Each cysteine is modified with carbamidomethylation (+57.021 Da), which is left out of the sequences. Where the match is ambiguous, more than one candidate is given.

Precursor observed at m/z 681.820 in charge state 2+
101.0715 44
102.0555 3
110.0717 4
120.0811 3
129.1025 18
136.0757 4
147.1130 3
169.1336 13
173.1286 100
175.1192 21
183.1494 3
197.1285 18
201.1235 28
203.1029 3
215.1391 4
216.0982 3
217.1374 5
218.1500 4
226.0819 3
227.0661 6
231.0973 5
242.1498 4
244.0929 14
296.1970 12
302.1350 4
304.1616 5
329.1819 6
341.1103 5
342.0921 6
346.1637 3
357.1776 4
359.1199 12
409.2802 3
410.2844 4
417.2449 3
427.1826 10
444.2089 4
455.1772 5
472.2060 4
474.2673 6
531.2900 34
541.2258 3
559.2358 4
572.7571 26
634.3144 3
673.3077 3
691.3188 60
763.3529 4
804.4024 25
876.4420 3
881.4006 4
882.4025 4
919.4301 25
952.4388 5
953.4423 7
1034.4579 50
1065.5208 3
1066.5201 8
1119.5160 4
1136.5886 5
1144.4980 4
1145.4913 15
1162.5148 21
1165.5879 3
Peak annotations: y_1 +R at 175.1192, y_2 +E at 304.1616, y_3 +L at 417.2449, y_4 +G at 474.2673, y_5 +G at 531.2900, y_6 +C at 691.3188, y_6^2 at 346.1637, y_7 +I at 804.4024, y_8 +D at 919.4301, y_9 +D at 1034.4579, y_10 +Q at 1162.5148, b_2 +SL at 201.1235, b_3 +Q at 329.1819, b_4 +D at 444.2089, b_5 +D at 559.2358, y_10-H2O at 1144.4980, y_10-NH3 at 1145.4913, y_10-H2O^2 at 572.7571, b_4-NH3 at 427.1826, b_5-H2O at 541.2258, a_2 at 173.1286, p-NH3^2 at 673.3077, internal QD-CO at 216.0982, internal LQ at 242.1498, internal QD at 244.0929, internal LQD at 357.1776, internal QDD at 359.1199, internal LQDD at 472.2060, imm. Q at 101.0715, imm. E at 102.0555
Proposed sequence: SLQDDICGGLER
Assignment confidence: secure
Mods: only the fixed ones | Elemental formula: C54H91N17O22S | Matched intensity: 74% | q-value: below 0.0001 | Source protein: coproporphyrinogen oxidase (hemF, Q1CXJ4) | Observed mass: 1361.625 Da | Stretches of unproven order: S1-L2

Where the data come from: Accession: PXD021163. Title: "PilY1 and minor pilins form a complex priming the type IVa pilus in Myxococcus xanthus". The biological source of the sample is Myxococcus xanthus DK 1622. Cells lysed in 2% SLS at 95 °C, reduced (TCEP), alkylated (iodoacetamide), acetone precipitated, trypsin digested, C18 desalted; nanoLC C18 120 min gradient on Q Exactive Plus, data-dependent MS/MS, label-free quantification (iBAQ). Conditions of this sample: strain: DK1622 derivative. The peptides come from proteins digested with trypsin.